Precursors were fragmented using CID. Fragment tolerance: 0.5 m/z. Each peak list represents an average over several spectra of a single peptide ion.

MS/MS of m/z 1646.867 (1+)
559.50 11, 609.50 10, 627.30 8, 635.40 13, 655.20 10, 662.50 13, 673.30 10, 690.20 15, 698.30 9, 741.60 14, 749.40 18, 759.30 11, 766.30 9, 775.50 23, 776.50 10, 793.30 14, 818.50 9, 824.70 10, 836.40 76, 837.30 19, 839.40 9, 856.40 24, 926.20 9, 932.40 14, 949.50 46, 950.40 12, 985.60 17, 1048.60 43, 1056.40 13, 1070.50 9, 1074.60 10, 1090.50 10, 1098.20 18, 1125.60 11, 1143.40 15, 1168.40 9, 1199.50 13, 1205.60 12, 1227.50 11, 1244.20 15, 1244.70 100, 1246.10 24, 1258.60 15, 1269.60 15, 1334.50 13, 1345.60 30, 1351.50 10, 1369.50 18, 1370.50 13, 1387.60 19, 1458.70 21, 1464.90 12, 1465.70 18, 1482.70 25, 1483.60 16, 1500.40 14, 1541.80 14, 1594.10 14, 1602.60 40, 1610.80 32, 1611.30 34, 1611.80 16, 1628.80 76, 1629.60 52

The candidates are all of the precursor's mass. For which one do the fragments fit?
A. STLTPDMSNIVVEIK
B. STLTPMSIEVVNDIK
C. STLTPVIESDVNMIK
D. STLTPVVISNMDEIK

Best fit: D
b and y ions that find a matching peak: 6 for A, 5 for B, 6 for C and 13 for D.

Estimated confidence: 0.99
Peak assignments:
y5 635.40
y6 749.40
y7 836.40
y7 iso1 837.30
y8 949.50
y8 iso1 950.40
y9 1048.60
b11-H2O 1125.60
y11 1244.70
b12 1258.60
y12 1345.60
b13 1387.60
b14-H2O 1482.70
b14-H2O iso1 1483.60
y14-H2O 1541.80
prec-H2O 1628.80